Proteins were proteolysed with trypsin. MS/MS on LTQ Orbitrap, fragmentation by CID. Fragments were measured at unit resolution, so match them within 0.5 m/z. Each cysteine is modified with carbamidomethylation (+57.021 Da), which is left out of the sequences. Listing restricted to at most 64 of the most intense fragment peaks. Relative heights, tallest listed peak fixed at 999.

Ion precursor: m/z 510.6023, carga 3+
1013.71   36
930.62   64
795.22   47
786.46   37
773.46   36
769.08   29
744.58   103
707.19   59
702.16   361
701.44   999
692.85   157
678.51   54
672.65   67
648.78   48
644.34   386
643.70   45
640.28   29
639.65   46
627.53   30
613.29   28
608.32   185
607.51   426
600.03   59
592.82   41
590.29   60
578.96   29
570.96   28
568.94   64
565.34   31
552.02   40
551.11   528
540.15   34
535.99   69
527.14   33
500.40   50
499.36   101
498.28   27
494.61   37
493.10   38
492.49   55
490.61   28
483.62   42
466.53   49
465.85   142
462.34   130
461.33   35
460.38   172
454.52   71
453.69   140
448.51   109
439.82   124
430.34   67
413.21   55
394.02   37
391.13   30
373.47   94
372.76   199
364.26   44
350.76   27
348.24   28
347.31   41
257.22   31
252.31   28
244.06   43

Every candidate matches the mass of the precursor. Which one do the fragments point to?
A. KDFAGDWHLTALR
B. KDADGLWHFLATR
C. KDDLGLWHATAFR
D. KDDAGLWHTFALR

B, that is, KDADGLWHFLATR.

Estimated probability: 99%
Ions assigned: 701.44 is y12^2+, 551.11 is y9^2+, 607.51 is y5, 372.76 is y6^2+, 608.32 is y5 M+1, 460.38 is y4, 465.85 is y7^2+, 453.69 is b8-H2O^2+ or b8-NH3^2+, 462.34 is b8^2+, 744.58 is y6, 535.99 is b9^2+, 430.34 is b4, 930.62 is y7, 678.51 is b12^2+, 347.31 is y3, 786.46 is b7, 461.33 is y4 M+1